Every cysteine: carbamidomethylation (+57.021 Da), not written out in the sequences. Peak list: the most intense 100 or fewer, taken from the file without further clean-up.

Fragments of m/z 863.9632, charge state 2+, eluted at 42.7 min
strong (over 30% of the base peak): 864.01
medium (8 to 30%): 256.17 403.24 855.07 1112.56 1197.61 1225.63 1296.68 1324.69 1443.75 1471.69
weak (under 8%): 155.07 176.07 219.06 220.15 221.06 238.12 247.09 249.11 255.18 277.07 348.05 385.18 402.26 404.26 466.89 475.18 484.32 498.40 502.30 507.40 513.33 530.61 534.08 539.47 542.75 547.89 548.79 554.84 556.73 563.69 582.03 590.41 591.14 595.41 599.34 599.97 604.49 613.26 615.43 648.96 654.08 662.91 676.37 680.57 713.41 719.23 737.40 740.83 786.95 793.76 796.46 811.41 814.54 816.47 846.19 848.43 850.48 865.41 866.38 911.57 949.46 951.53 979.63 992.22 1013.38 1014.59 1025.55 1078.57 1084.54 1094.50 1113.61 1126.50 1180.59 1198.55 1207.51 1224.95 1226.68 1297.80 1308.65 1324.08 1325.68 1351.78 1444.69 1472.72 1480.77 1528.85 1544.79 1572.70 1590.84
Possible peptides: {"VFEGNR[+10.0083]PTNSIVFTK[+8.0142]": 0.99}
Modifications: a heavy SILAC label on R6 and a heavy SILAC label on K15; Calculated monoisotopic mass: 1725.9169 Da; Mass error: -2.9 ppm; Cleavages seen: 12 of 14; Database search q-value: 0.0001; From protein: Glucose-6-phosphate isomerase (GPI, P06744); Residues: 467-481; Taxon: Homo sapiens; Neutral mass: 1725.912 Da; Order taken from the database: G4-N5, P7-T8
Explained peaks: 155.07 = y_1 | 256.17 = y_2 | 403.24 = y_3 | 502.30 = y_4 | 615.43 = y_5 | 816.47 = y_7 | 1014.59 = y_9 | 1180.59 = y_10 | 1351.78 = y_12 | 676.37 = y_12^2 | 1480.77 = y_13 | 740.83 = y_13^2 | 814.54 = y_14^2 | 247.09 = b_2 | 713.41 = b_6 | 911.57 = b_8 | 1025.55 = b_9 | 1112.56 = b_10 | 556.73 = b_10^2 | 1225.63 = b_11 | 613.26 = b_11^2 | 1324.69 = b_12 | 662.91 = b_12^2 | 1471.69 = b_13 | 1572.70 = b_14 | 238.12 = y_2-H2O | 385.18 = y_3-H2O | 484.32 = y_4-H2O | 1094.50 = b_10-H2O | 1207.51 = b_11-H2O | 219.06 = a_2 | 1084.54 = a_10 | 1544.79 = a_14 | 855.07 = precursor-H2O^2 | 404.26 = y_3 M+1 | 1113.61 = b_10 M+1 | 1226.68 = b_11 M+1 | 1325.68 = b_12 M+1 | 1472.72 = b_13 M+1

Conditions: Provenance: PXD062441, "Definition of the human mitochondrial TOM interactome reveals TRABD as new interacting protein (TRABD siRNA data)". Sample from Homo sapiens. Recorded for this sample: strain: HEK293 Flp-In T-REx; material: whole cell lysate; medium: SILAC DMEM high glucose with 10% dialyzed FBS; time: 72 h after siRNA transfection; silac mix: TRABD siRNA versus non-targeting siRNA. enzyme=trypsin. Acquisition details: instrument Orbitrap Ascend, fragmentation HCD. Low-resolution MS/MS; allow 0.5 m/z on fragment masses.